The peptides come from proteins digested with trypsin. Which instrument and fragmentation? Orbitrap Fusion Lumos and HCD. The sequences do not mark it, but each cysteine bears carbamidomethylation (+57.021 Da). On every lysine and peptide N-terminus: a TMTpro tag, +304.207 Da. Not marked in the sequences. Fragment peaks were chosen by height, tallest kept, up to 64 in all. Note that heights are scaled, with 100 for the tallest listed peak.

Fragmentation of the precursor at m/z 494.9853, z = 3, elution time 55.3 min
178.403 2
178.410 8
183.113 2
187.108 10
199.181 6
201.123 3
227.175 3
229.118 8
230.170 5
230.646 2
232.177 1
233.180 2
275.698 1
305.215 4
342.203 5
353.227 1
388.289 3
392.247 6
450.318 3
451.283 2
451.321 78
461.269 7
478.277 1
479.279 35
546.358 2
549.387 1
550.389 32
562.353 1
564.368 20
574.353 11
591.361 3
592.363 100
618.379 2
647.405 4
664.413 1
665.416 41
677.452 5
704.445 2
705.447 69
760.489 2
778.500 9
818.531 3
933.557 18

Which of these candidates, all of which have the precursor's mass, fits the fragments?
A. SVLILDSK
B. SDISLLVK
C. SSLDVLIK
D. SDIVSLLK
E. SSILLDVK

Answer: E
Matched b and y ion counts: 3 for A, 6 for B, 5 for C, 3 for D and 12 for E.

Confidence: very strong, 99%
Fragment annotation:
m/z 183.113: int(SI-18)
m/z 199.181: int(IL-28)
m/z 201.123: int(SI)
m/z 227.175: int(IL)
m/z 229.118: int(LD)
m/z 275.698: y2(2+)
m/z 305.215: tag ion
m/z 342.203: int(LLD)
m/z 392.247: b1
m/z 451.283: a2
m/z 451.321: y1
m/z 461.269: b2-18
m/z 479.279: b2
m/z 546.358: y7(2+)
m/z 550.389: y2
m/z 564.368: a3
m/z 574.353: b3-18
m/z 592.363: b3
m/z 647.405: y3-18
m/z 665.416: y3
m/z 677.452: a4
m/z 705.447: b4
m/z 760.489: y4-18
m/z 778.500: y4
m/z 818.531: b5
m/z 933.557: b6